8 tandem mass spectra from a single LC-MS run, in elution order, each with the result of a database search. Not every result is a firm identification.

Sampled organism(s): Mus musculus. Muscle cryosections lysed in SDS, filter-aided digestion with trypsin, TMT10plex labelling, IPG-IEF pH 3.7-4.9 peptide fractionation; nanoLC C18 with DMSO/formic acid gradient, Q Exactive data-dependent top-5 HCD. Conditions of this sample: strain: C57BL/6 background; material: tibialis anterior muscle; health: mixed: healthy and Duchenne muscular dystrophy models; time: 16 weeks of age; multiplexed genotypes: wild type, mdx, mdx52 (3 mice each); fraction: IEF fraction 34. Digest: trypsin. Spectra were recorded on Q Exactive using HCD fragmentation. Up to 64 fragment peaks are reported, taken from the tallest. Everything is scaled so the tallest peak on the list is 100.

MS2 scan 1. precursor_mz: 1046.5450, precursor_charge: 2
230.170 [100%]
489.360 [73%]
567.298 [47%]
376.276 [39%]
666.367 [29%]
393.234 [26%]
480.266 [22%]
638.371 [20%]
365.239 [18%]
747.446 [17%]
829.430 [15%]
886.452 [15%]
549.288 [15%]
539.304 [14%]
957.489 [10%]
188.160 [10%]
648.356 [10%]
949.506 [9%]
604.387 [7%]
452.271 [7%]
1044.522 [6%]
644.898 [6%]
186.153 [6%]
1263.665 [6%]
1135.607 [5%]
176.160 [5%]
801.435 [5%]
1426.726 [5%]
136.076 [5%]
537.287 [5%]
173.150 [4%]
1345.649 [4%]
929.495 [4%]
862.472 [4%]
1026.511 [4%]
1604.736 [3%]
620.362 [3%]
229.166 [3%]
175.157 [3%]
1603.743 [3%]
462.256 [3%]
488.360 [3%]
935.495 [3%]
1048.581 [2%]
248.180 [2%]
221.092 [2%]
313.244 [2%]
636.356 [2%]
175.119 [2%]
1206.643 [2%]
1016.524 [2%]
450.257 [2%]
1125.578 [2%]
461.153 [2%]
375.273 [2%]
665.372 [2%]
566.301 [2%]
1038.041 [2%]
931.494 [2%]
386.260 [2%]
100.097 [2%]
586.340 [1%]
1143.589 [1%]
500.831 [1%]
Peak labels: {"y1 +K(+229.16)": 376.276, "y2 +L": 489.360, "y3 +D": 604.387, "y4 +E(+14.02)": 747.446, "y5 +D": 862.472, "y6 +S": 949.506, "y7 +V": 1048.581, "y8 +S": 1135.607, "y9 +A": 1206.643, "y10 +G": 1263.665, "y11 +Y": 1426.726, "b1 +(+229.16)-Y": 393.234, "b2 +S": 480.266, "b3 +S": 567.298, "b4 +V": 666.367, "b5 +Y": 829.430, "b6 +G": 886.452, "b7 +A": 957.489, "b8 +S": 1044.522, "b9 +V": 1143.589, "b11 +SD": 1345.649, "b13 +E(+14.02)D": 1603.743, "y6-H2O": 931.494, "b2-H2O": 462.256, "b3-H2O": 549.288, "b4-H2O": 648.356, "b8-H2O": 1026.511, "b9-H2O": 1125.578, "a1": 365.239, "a2": 452.271, "a3": 539.304, "a4": 638.371, "a5": 801.435, "a7": 929.495, "a8": 1016.524, "p-NH3++": 1038.041, "internal YG": 221.092, "internal SDE(+14.02)D": 461.153, "Imm-Y": 136.076, "intact tag": 230.170, "b13 isotope": 1604.736}
Interpretation: (+229.16)-YSSVYGASVSDE(+14.02)DLK(+229.16)
Posterior probability: 90%

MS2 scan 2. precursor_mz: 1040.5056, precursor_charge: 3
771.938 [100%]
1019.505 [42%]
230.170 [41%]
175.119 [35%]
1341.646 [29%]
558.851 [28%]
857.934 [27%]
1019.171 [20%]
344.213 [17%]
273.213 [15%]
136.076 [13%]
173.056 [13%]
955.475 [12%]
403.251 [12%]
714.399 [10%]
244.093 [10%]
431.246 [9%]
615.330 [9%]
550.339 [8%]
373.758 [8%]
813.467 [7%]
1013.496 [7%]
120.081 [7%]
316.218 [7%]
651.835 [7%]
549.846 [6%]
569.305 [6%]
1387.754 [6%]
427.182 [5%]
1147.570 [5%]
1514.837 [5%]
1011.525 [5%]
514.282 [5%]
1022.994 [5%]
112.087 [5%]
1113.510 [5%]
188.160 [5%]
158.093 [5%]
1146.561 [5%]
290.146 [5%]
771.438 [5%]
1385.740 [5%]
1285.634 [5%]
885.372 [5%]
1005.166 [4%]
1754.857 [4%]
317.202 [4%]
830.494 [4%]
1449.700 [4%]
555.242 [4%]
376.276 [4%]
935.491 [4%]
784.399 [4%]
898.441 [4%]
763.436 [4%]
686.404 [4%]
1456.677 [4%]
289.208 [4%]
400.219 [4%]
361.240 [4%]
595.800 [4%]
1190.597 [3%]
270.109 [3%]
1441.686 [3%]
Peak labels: {"y1 +R": 175.119, "y6": 784.399, "y7 +N": 898.441, "y8 +I": 1011.525, "y12": 1341.646, "y13 +D": 1456.677, "y17++": 955.475, "b1 +(+229.16)-N": 344.213, "b2 +S": 431.246, "y1-NH3": 158.093, "y3-NH3": 400.219, "y19-NH3++": 1113.510, "b3-CH4SO": 514.282, "b4-CH4SO": 615.330, "b5-CH4SO": 714.399, "b6-CH4SO": 813.467, "b8-CH4SO": 1146.561, "a1": 316.218, "a2": 403.251, "p-CH4SO+++": 1019.171, "Imm-R-NH3": 112.087, "Imm-F": 120.081, "Imm-Y": 136.076, "intact tag": 230.170, "p-CH4SO+++ isotope": 1019.505, "b8-CH4SO isotope": 1147.570}
Interpretation: (+229.16)-NSM(+15.99)TVVW(+31.99)DRPTVDGGSEINGYFLER
Posterior probability: 35%

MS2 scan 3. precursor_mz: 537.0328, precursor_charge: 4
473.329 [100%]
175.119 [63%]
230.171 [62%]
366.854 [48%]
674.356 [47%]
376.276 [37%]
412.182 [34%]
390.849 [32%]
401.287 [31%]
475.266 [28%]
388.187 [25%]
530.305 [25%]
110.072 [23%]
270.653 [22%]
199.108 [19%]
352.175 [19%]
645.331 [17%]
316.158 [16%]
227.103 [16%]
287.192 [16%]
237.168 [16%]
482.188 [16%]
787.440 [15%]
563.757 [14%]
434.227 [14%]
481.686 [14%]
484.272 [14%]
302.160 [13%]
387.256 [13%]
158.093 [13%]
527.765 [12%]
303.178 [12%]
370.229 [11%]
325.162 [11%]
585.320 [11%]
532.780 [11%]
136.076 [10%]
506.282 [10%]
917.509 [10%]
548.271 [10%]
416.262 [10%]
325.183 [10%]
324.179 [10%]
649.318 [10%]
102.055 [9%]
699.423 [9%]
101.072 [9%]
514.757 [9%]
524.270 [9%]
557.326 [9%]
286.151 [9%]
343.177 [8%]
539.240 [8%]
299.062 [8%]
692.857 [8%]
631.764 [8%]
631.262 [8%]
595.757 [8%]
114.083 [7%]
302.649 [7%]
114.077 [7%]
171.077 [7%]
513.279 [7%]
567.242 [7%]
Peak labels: {"y1 +K(+229.16)": 376.276, "y2 +P": 473.329, "y2++": 237.168, "y6++": 475.266, "y7++ +D": 532.780, "b1 +(+229.16)-G": 287.192, "b2 +M(+15.99)": 434.227, "b3 +N": 548.271, "b4 +T": 649.318, "y7-NH3++": 524.270, "b2-CH4SO": 370.229, "b3-CH4SO": 484.272, "b4-CH4SO": 585.320, "Imm-Y": 136.076, "intact tag": 230.171}
Interpretation: (+229.16)-GM(+15.99)NTLVGYDLVPEPK(+229.16), carrying a potassium ion in place of a proton (+37.956 Da) at an undetermined site
Posterior probability: 90%

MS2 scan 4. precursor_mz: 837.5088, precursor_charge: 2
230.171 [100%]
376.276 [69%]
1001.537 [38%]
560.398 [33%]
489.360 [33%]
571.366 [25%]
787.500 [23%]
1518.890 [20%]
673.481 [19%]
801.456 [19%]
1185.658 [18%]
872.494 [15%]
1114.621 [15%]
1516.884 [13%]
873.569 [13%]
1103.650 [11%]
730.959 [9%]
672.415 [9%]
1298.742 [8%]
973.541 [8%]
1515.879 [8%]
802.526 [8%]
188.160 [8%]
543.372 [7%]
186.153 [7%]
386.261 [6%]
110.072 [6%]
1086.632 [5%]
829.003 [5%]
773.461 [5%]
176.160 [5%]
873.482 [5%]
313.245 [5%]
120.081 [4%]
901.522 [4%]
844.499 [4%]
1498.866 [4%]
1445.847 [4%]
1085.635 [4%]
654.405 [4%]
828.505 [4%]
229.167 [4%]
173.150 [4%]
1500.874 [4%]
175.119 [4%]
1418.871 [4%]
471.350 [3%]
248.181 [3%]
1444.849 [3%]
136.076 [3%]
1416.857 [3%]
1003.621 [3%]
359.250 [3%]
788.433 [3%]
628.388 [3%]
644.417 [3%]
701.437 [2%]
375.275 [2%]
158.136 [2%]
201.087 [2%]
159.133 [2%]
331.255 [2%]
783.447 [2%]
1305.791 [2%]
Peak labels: {"y1 +K(+229.16)": 376.276, "y2 +L": 489.360, "y3 +A": 560.398, "y4 +I": 673.481, "y5 +E": 802.526, "y6 +A": 873.569, "y8 +TE": 1103.650, "b2 +(+229.16)-LK(+100.02)": 571.366, "b3 +T": 672.415, "b4 +E": 801.456, "b5 +A": 872.494, "b6 +E": 1001.537, "b7 +I": 1114.621, "b8 +A": 1185.658, "b9 +L": 1298.742, "y1-NH3": 359.250, "y2-H2O": 471.350, "y8-H2O": 1085.635, "y8-NH3": 1086.632, "b3-H2O": 654.405, "b4-H2O": 783.447, "a2": 543.372, "a3": 644.417, "a4": 773.461, "a5": 844.499, "a6": 973.541, "p-H2O++": 828.505, "p-NH3++": 829.003, "internal EA": 201.087, "intact tag": 230.171}
Interpretation: (+229.16)-LK(+100.02)TEAEIALK(+229.16)
Posterior probability: 90%

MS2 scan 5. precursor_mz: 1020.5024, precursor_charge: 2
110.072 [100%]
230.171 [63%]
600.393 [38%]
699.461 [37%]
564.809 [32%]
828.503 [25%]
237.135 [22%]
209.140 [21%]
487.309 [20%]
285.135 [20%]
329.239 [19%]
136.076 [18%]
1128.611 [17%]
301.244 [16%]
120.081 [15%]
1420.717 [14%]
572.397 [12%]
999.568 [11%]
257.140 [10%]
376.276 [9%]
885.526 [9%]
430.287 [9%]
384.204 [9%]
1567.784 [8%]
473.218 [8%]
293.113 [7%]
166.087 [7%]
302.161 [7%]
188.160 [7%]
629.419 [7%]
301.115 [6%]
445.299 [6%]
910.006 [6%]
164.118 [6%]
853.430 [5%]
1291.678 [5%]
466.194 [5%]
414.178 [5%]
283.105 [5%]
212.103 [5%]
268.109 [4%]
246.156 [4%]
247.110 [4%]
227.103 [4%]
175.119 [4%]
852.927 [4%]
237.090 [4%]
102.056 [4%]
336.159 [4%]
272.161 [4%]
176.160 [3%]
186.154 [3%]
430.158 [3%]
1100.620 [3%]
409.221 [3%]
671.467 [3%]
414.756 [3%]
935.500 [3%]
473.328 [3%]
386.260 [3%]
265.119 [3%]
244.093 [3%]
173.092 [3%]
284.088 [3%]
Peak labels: {"y2 +M(+15.99)A": 237.090, "y3 +V": 336.159, "y4 +H": 473.218, "b1 +(+229.16)-V": 329.239, "b2 +T": 430.287, "b3 +G": 487.309, "b4 +L": 600.393, "b5 +V": 699.461, "b6 +E": 828.503, "b7 +G": 885.526, "b8 +N": 999.568, "b9 +E": 1128.611, "b10 +Y": 1291.678, "b11 +E": 1420.717, "b12 +F": 1567.784, "b13++ +H": 852.927, "y2-CH4SO": 173.092, "y3-CH4SO": 272.161, "y4-CH4SO": 409.221, "a1": 301.244, "a4": 572.397, "a5": 671.467, "a9": 1100.620, "internal HV-CO": 209.140, "internal HV": 237.135, "internal NE": 244.093, "internal VM(+15.99)": 247.110, "internal FH-CO": 257.140, "internal EY-CO": 265.119, "internal EGN-H2O": 283.105, "internal FH": 285.135, "internal EY": 293.113, "internal EGN": 301.115, "internal FHV": 384.204, "internal EFH": 414.178, "internal EGNE": 430.158, "Imm-E": 102.056, "Imm-H": 110.072, "Imm-F": 120.081, "Imm-Y": 136.076, "intact tag": 230.171, "b13++ isotope": 853.430}
Interpretation: (+229.16)-VTGLVEGNEYEFHVM(+15.99)A
Posterior probability: 99%

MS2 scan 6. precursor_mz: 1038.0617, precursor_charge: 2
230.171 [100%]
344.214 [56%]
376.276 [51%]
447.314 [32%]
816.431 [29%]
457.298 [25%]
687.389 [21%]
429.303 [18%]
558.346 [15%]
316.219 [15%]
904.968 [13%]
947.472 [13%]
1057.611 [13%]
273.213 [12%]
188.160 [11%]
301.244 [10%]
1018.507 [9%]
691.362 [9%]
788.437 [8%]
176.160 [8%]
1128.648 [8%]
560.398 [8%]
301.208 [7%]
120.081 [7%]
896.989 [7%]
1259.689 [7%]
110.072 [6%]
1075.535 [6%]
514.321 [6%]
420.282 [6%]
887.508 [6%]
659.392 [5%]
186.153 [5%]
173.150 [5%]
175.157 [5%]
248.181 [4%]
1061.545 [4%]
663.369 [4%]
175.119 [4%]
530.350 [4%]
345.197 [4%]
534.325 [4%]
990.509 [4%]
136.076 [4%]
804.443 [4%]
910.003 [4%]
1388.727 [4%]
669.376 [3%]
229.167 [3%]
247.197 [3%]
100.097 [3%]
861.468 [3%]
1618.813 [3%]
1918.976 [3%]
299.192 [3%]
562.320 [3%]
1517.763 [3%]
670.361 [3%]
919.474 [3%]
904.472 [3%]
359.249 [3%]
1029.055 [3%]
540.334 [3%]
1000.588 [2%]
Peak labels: {"y1 +K(+229.16)": 376.276, "y2 +A": 447.314, "y3 +I": 560.398, "y6 +D(-18.01)ET": 887.508, "y7 +L": 1000.588, "y8 +G": 1057.611, "y9 +A": 1128.648, "y10 +M": 1259.689, "y11 +E": 1388.727, "y12 +E": 1517.763, "y13 +T": 1618.813, "b1 +(+229.16)-N": 344.214, "b2 +L": 457.298, "b3 +T": 558.346, "b4 +E": 687.389, "b5 +E": 816.431, "b6 +M": 947.472, "b7 +A": 1018.507, "b8 +G": 1075.535, "y1-NH3": 359.249, "b3-H2O": 540.334, "b4-H2O": 669.376, "b4-NH3": 670.361, "a1": 316.219, "a2": 429.303, "a3": 530.350, "a4": 659.392, "a5": 788.437, "a6": 919.474, "a7": 990.509, "p-H2O++": 1029.055, "intact tag": 230.171}
Interpretation: (+229.16)-NLTEEMAGLD(-18.01)ETIAK(+229.16)
Posterior probability: 70%
Runners-up: (+229.16)-NLTEEMAGLDE(-18.01)TIAK(+229.16) [10%]; (+229.16)-NLTEEMAGLDET(-18.01)IAK(+229.16) [5%]
The peaks do not settle the modification site.

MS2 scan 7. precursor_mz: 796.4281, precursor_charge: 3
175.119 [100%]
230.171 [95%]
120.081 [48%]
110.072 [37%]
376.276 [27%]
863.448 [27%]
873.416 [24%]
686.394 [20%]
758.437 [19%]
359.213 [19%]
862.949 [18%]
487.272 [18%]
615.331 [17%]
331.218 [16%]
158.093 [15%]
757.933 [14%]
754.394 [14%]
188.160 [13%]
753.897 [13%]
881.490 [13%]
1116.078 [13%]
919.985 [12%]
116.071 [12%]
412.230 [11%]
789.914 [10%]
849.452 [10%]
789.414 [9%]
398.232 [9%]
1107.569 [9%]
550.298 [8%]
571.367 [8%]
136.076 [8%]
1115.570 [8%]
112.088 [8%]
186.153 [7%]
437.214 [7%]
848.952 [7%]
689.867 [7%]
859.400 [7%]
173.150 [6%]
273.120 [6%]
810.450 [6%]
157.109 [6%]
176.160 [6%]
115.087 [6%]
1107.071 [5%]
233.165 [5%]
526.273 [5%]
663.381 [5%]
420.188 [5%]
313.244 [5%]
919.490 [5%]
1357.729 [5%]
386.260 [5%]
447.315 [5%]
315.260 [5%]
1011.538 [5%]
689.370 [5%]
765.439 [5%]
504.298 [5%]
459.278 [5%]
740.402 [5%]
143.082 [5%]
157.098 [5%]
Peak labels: nothing assigned
Interpretation: no peptide assigned

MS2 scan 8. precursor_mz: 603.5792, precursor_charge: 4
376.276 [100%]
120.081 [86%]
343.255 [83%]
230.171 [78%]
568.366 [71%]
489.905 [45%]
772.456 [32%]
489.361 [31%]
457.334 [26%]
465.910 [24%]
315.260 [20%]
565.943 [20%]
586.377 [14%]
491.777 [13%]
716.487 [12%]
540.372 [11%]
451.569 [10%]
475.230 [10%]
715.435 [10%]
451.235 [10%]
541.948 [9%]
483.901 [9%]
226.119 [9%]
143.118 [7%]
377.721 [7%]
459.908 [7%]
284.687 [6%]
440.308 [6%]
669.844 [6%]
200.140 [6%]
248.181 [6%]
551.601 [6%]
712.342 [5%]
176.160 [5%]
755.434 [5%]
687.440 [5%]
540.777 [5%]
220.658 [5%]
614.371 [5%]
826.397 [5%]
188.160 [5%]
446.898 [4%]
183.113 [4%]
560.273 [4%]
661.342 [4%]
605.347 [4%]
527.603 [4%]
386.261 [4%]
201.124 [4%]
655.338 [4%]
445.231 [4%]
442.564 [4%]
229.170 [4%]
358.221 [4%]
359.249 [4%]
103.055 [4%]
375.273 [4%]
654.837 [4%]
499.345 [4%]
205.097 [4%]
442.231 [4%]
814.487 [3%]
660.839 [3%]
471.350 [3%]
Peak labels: {"y1 +K(+229.16)": 376.276, "y2 +I": 489.361, "y4 +IN": 716.487, "y6++ +LD(+37.95)": 491.777, "y10++": 669.844, "b1 +(+229.16)-L": 343.255, "b2 +P": 440.308, "b3 +Q": 568.366, "b4 +F": 715.435, "b5 +G": 772.456, "y1-NH3": 359.249, "y2-H2O": 471.350, "y3-NH3": 586.377, "y7-NH3++": 540.777, "y10-H2O++": 660.839, "b5-NH3": 755.434, "a1": 315.260, "a3": 540.372, "a4": 687.440, "internal IS-H2O": 183.113, "internal IS": 201.124, "internal FG": 205.097, "internal PQ": 226.119, "Imm-F": 120.081, "intact tag": 230.171, "y10-H2O++ isotope": 661.342}
Interpretation: (+229.16)-LPQFGISTPGSDLDINIK(+229.16) + a calcium ion in place of two protons (+37.947 Da) (site open)
Posterior probability: 90%